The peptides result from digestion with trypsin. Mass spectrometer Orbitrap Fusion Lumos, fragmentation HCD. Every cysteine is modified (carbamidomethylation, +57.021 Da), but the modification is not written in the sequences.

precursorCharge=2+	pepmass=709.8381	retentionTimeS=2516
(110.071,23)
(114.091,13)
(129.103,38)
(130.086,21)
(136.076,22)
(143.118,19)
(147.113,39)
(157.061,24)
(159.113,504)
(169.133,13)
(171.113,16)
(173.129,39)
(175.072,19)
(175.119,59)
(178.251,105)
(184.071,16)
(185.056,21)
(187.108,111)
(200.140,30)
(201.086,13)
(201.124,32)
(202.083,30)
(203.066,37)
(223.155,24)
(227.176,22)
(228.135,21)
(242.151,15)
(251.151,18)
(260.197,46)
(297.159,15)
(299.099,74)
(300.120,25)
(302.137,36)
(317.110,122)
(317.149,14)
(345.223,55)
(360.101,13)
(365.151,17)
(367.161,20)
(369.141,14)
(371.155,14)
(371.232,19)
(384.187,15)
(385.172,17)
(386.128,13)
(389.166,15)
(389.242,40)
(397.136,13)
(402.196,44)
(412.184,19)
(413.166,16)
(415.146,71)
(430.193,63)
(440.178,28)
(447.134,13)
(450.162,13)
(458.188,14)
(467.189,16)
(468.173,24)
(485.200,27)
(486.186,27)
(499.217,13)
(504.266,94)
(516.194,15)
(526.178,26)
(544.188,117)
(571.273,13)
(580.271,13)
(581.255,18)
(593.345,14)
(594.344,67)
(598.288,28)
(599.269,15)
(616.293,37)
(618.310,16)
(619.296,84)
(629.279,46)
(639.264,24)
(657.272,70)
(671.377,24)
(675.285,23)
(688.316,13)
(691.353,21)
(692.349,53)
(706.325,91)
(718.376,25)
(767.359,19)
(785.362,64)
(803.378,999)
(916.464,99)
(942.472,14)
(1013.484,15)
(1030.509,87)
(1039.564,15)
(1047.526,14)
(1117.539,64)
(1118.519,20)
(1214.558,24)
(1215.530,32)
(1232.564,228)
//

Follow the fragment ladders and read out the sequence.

Precursor neutral mass is 1417.662 Da (m/z 709.8381, charge state 2+).

The y-ion series, read from the C-terminus, with a start of 19.018 (water plus a proton):
y1 147.113: +128.095 = K
y2 260.197: +113.084 = L/I
y3 389.242: +129.045 = E
y4 504.266: +115.024 = D
y5 619.296: +115.030 = D
y6 706.325: +87.029 = S
y7 803.378: +97.053 = P
y8 916.464: +113.086 = L/I
y9 1030.509: +114.045 = N
y10 1117.539: +87.030 = S
y11 1232.564: +115.025 = D
The last y ion falls 186.10 short of MH+, which corresponds to a gap that may be S + V (this step gives no order)

For the b series, read from the N-terminus and start from a proton (1.007):
b2 187.108: +186.101 = a gap that may be S + V (this step gives no order)
b3 302.137: +115.029 = D
b4 389.166: +87.029 = S
b6 616.293: +227.127 = a gap that may be A + R, or L/I + N, or Q + V (this step gives no order)

The steps fix <gap 186.101>DSNLPSDDELK, where a mass stands for residues that they leave open. Any L could be I.

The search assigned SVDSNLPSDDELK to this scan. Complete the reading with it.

186.101: SV, 186.100 by calculation
Its calculated mass is 1417.657 Da, and the precursor gives 1417.662.

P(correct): 0.99
Ion assignments:
- y1-H2O, 129.103
- y1-NH3, 130.086
- y1, 147.113
- a2, 159.113
- int. DS-CO, 175.072
- int. SN-H2O, 184.071
- int. DS-H2O, 185.056
- b2, 187.108
- int. NL-CO, 200.140
- int. SN, 202.083
- int. DS, 203.066
- int. NL, 228.135
- y2, 260.197
- int. DSN-H2O, 299.099
- int. PSD, 300.120
- b3, 302.137
- int. DSN, 317.110
- b4-H2O, 371.155
- y3-H2O, 371.232
- b4, 389.166
- y3, 389.242
- y7 2+, 402.196
- int. PSDD, 415.146
- int. DSNL, 430.193
- int. SDDE, 447.134
- b5-H2O, 485.200
- b5-NH3, 486.186
- y4, 504.266
- int. PSDDE, 544.188
- b6-H2O, 598.288
- b6-NH3, 599.269
- b6, 616.293
- y5, 619.296
- int. PSDDEL, 657.272
- y6-H2O, 688.316
- y6, 706.325
- y7-H2O, 785.362
- y7, 803.378
- y8, 916.464
- y9-NH3, 1013.484
- y9, 1030.509
- y10, 1117.539
- y11-H2O, 1214.558
- y11-NH3, 1215.530
- y11, 1232.564